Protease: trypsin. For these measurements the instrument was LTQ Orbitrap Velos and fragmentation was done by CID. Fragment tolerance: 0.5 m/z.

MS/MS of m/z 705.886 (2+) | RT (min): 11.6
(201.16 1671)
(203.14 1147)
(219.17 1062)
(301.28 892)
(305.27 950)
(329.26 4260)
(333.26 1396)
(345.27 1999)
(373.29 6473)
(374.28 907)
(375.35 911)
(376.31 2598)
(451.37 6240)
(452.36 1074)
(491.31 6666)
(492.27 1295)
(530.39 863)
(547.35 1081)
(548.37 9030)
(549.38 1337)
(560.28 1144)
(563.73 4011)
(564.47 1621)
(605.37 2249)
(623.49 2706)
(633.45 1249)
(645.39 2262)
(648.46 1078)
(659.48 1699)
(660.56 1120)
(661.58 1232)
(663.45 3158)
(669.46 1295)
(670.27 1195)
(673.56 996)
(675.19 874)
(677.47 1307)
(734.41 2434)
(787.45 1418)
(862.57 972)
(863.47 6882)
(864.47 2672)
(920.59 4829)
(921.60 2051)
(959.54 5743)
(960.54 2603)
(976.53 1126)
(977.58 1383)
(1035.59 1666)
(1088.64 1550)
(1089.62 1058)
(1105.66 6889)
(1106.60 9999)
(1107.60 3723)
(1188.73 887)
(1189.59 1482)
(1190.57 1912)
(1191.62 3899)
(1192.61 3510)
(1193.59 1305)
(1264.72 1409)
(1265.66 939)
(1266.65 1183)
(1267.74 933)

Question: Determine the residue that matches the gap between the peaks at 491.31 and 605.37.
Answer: Observed difference: 114.06. Matching residue: asparagine (N). Residue mass: 114.04.

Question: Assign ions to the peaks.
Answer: 451.37 [y1 +K(+304.21)], 548.37 [y2 +P], 677.47 [y3 +E], 920.59 [y5 +NE], 1035.59 [y6 +D], 376.31 [b1 +(+304.21)-A], 491.31 [b2 +D], 605.37 [b3 +N], 734.41 [b4 +E], 863.47 [b5 +E], 530.39 [y2-H2O], 659.48 [y3-H2O], 452.36 [y1 isotope], 492.27 [b2 isotope], 549.38 [y2 isotope], 864.47 [b5 isotope], 921.60 [y5 isotope]

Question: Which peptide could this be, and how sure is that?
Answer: (+304.21)-ADNEEPK(+304.21)
Estimated probability: 0.98

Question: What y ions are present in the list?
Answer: y1, y2, y3, y5 and y6.

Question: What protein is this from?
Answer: Nuclear pore complex protein Nup153 (Nup153, P49791, Rattus norvegicus), residues 1115 to 1121.

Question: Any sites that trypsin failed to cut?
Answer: The peptide contains none.

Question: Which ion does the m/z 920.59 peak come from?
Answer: At m/z 920.59: y5, corresponding to the last 5 residues (NEEPK), charge 1+.